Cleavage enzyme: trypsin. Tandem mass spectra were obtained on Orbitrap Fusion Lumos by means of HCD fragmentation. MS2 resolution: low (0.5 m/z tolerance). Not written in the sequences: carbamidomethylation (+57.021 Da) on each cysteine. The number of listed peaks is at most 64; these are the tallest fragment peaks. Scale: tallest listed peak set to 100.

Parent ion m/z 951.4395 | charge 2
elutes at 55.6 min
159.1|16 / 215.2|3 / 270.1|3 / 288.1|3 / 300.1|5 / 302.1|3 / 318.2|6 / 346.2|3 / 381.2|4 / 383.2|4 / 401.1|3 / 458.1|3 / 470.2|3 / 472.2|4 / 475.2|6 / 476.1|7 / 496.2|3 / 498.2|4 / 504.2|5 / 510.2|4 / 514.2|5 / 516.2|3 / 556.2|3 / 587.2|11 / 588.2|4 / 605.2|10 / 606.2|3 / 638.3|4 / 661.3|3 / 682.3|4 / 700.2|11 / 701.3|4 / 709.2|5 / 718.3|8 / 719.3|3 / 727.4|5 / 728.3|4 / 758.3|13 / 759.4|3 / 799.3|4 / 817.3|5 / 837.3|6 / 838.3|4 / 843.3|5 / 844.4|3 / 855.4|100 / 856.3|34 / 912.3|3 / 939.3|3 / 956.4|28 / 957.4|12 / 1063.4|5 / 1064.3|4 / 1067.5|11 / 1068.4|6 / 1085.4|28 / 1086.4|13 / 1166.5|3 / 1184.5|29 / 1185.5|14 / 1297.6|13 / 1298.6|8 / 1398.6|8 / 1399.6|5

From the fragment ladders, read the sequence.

Precursor m/z = 951.4395, charge = 2+, neutral mass = 1900.864 Da.

From the C-terminus, the y series, with water plus one proton (19.018) as its origin:
y ion 346.2: +327.2 = a stretch of undetermined residues
y ion 475.2: +129.0 = E
y ion 661.3: +186.1 = a gap that could be W, or A + D, or E + G, or S + V
y ion 758.3: +97.0 = P
y ion 855.4: +97.1 = P
y ion 956.4: +101.0 = T
y ion 1085.4: +129.0 = E
y ion 1184.5: +99.1 = V
y ion 1297.6: +113.1 = L/I
y ion 1398.6: +101.0 = T
From the end of the y ladder to the whole peptide (MH+): 503.3 = a stretch of undetermined residues

b ladder from the N-terminus, baseline proton = 1.007:
b ion 318.2: +317.2 = a gap that could be M + W
b ion 504.2: +186.0 = W
b ion 605.2: +101.0 = T
b ion 718.3: +113.1 = L/I
b ion 817.3: +99.0 = V
b ion 1298.6: +481.3 = a stretch of undetermined residues

Joining the ladders at b 1298.6 and y 661.3: 57.0 = G
Joining the ladders at b 1298.6 and y 475.2: 129.1 = E

Together the steps give <317.2>WTLVETPPGEE<327.2>, with each open stretch written as its mass. L is written for L/I.

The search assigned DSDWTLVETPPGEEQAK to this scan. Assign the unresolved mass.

317.2: DSD, 317.086 by calculation
327.2: QAK, 327.191 by calculation
Peptide mass: 1900.869 Da (calculated).

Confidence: near certain, 99%
Identified fragments:
855.4: y8
856.3: y8 isotope
1184.5: y11
1085.4: y10
956.4: y9
159.1: imm(W)
1185.5: y11 isotope
758.3: y7
1297.6: y12
1086.4: y10 isotope
957.4: y9 isotope
587.2: b5-H2O
1067.5: y10-H2O
700.2: b6-H2O
605.2: b5
1298.6: b12
718.3: b6
1398.6: y13
476.1: a4
318.2: b3
837.3: y8-H2O
475.2: y4
817.3: b7
504.2: b4
300.1: b3-H2O
799.3: b7-H2O
588.2: b5-H2O isotope
458.1: y4-NH3
1166.5: y11-H2O
346.2: y3
719.3: b6 isotope
759.4: y7 isotope
606.2: b5 isotope
661.3: y6